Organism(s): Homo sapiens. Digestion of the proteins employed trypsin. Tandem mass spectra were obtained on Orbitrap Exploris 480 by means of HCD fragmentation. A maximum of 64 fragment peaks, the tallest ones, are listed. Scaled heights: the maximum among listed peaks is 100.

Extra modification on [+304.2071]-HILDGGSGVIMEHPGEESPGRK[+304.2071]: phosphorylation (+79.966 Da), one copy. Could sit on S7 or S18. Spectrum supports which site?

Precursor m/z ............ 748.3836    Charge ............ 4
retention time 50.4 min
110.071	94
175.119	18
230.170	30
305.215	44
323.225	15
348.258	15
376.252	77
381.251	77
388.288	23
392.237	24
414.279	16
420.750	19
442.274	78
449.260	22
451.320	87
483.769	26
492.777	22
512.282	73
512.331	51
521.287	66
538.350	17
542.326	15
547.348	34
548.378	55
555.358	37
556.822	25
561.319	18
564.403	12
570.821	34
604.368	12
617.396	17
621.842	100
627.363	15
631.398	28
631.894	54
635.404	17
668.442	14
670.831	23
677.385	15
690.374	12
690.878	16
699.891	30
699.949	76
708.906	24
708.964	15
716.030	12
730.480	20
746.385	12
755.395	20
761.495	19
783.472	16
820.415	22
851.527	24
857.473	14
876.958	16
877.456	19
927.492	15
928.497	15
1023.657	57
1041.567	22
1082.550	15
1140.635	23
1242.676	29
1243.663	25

The answer is S18, corresponding to [+304.2071]-HILDGGSGVIMEHPGEES[+79.9663]PGRK[+304.2071]. Looking at b8++ at 521.287, b9++ at 570.821 and y9++ at 670.831, the match is with S18, not with S7.

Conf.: very strong, 99%
Identified fragments: 110.071 is immonium H, 305.215 is cleaved tag, 381.251 is y4++, 392.237 is b4++, 414.279 is a1, 420.750 is b5++, 442.274 is b1, 449.260 is b6++, 451.320 is y1, 483.769 is b7-H2O++, 492.777 is b7++, 512.282 is b8-H2O++, 521.287 is b8++, 555.358 is b2, 570.821 is b9++, 621.842 is y9-H3PO4++, 627.363 is b10++, 668.442 is b3, 670.831 is y9++, 690.374 is y10-H3PO4++, 690.878 is y10-H3PO4++ 13C, 761.495 is y4, 783.472 is b4, 820.415 is y12-H3PO4++, 876.958 is y13-H3PO4++, 877.456 is y13-H3PO4++ 13C, 928.497 is y5, 1041.567 is b8, 1140.635 is b9, 1242.676 is y9-H3PO4